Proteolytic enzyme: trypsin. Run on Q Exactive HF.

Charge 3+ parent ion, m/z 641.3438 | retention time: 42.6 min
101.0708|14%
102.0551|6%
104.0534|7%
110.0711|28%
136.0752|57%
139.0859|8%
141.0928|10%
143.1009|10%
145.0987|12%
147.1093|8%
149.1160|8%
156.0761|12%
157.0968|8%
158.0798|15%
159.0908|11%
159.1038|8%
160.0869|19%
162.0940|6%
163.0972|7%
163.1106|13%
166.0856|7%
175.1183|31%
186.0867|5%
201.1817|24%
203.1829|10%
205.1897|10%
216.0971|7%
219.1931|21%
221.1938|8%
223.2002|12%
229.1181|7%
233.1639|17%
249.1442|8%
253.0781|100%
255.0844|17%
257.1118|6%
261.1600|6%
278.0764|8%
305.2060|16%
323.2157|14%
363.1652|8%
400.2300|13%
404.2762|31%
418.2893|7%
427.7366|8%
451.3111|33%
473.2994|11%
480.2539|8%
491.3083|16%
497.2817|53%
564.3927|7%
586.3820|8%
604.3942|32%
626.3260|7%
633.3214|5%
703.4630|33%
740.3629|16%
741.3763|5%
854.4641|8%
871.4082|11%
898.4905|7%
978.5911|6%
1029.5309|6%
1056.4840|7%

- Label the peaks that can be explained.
  * 175.12 = y1
* 400.23 = y4
* 497.28 = y5
* 249.14 = y5^2
* 626.33 = y6
* 740.36 = y7
* 871.41 = y8
* 1056.48 = y10
* 404.28 = b1
* 491.31 = b2
* 604.39 = b3
* 703.46 = b4
* 480.25 = y5-NH3
* 473.30 = b2-H2O
* 586.38 = b3-H2O
* 101.07 = imm(Q)
* 102.06 = imm(E)
* 104.05 = imm(M)
* 136.08 = imm(Y)

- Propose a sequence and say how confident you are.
  (+304.21)-VSLVYGQMNEPPGAR
How sure: confident

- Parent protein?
  ATP synthase subunit beta (D2CNK5), residues 262 to 276 (not unique: other genes encoding it, 2).